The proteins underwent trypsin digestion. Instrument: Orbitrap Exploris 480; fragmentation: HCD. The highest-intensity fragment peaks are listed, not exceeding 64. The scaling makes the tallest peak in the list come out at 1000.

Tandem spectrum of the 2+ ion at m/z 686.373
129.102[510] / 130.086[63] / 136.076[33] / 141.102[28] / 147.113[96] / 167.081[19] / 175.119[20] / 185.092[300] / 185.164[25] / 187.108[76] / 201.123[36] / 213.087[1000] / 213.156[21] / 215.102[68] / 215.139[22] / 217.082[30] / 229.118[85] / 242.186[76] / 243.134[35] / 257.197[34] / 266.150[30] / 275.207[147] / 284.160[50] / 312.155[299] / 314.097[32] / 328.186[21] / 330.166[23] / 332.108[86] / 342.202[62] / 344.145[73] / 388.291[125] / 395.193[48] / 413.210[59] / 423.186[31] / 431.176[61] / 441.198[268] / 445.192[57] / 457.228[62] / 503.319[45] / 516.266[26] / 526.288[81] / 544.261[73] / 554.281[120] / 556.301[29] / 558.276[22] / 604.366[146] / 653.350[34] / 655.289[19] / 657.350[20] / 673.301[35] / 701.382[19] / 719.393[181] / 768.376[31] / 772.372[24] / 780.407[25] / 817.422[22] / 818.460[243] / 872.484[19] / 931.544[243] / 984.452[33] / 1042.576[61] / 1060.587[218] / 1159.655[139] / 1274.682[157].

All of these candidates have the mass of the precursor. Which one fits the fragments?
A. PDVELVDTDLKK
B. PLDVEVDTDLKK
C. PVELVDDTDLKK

Answer: A
Counting the matched b and y ions gives 18 for A, 12 for B and 10 for C.

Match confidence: secure, 99%
Explained peaks: y1 +K 147.11, y2 +K 275.21, y3 +L 388.29, y4 +D 503.32, y5 +T 604.37, y6 +D 719.39, y7 +V 818.46, y8 +L 931.54, y9 +E 1060.59, y10 +V 1159.66, y11 +D 1274.68, b2 +PD 213.09, b3 +V 312.16, b4 +E 441.20, b5 +L 554.28, b6 +V 653.35, b7 +D 768.38, b9 +TD 984.45, y1-H2O 129.10, y1-NH3 130.09, y2-H2O 257.20, y6-H2O 701.38, y9-H2O 1042.58, b4-H2O 423.19, a2 185.09, a3 284.16, a5 526.29, int(DV-CO) 187.11, int(VE-CO) 201.12, int(DV) 215.10, int(EL-CO) 215.14, int(DT) 217.08, int(VE) 229.12, int(LK) 242.19, int(EL) 243.13, int(DTD-H2O) 314.10, int(LVD) 328.19, int(TDL) 330.17, int(DTD) 332.11, int(VEL) 342.20, int(DVE) 344.15, int(VDTD) 431.18, int(DTDL) 445.19, int(DVEL) 457.23